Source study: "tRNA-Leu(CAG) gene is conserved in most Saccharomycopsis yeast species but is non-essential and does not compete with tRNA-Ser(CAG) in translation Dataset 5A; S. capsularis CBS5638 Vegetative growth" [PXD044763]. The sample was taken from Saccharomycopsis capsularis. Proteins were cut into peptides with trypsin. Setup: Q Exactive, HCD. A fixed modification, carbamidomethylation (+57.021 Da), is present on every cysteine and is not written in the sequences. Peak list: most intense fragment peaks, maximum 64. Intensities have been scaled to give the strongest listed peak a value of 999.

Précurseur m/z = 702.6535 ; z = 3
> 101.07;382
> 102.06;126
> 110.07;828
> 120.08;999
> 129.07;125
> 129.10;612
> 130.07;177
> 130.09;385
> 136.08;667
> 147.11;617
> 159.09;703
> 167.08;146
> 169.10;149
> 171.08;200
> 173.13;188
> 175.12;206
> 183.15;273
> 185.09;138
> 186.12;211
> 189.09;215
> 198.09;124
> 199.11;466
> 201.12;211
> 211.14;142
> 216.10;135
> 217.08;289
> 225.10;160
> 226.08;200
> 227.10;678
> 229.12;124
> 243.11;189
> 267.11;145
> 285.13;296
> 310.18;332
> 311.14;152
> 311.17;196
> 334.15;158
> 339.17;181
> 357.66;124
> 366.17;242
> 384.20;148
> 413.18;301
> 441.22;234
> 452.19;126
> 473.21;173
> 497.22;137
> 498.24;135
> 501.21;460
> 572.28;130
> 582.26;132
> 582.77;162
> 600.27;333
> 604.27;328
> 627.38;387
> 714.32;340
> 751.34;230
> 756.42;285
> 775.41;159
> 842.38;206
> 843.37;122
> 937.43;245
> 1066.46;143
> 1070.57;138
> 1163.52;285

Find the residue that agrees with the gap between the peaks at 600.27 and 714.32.
That is a gap of 114.05, so it matches asparagine (N) (residue mass 114.04).

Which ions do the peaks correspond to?
imm. Q (101.07); imm. E (102.06); imm. H (110.07); imm. F (120.08); y1-18 (129.10); y1-17 (130.09); imm. Y (136.08); y1 (147.11); imm. W (159.09); a2 (189.09); internal TP (199.11); b2 (217.08); internal PE (227.10); internal NQ (243.11); internal FH (285.13); y2 (310.18); internal FY (311.14); internal WF (334.15); b6(2+) (357.66); internal FHV (384.20); b7-17(2+) (413.18); y3 (441.22); a4 (473.21); internal WFY (497.22); b4 (501.21); a5 (572.28); y8(2+) (582.26); y8(2+) 13C (582.77); b5 (600.27); y4 (604.27); b6 (714.32); y5 (751.34); b7 (842.38); y6 (937.43); y7 (1066.46); y8 (1163.52)

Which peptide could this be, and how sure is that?
TDFHVNQTPEWFYMYK (very strong)

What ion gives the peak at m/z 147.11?
The signal at m/z 147.11 corresponds to y1, namely the last residue (K), charge 1+.

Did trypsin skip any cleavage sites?
There are none.